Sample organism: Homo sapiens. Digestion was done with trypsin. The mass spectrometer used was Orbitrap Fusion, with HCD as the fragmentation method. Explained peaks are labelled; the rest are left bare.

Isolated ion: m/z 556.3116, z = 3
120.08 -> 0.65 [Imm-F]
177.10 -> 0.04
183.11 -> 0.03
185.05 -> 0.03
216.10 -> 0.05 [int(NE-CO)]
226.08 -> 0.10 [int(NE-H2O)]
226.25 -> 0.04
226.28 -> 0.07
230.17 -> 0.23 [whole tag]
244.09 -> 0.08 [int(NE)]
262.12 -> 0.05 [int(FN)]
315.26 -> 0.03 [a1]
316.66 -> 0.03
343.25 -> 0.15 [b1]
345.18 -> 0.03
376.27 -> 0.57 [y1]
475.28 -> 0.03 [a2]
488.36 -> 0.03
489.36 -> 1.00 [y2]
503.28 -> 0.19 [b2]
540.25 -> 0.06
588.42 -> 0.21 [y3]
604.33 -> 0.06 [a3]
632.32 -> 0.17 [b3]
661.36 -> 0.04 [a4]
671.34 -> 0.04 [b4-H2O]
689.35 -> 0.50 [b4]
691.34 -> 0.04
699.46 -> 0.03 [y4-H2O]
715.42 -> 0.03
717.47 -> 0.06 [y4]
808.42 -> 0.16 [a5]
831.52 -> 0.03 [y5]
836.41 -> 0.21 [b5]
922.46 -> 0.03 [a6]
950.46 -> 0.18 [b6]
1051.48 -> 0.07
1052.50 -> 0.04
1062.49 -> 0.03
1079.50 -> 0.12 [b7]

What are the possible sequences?
(tmt)-LC(cam)EGFNEVLK(tmt) (prob. 0.99)

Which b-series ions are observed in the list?
b1, b2, b3, b4, b5, b6 and b7.

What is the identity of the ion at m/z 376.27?
m/z: 376.27 | Ion: y1 | Description: the last residue (K), charge 1+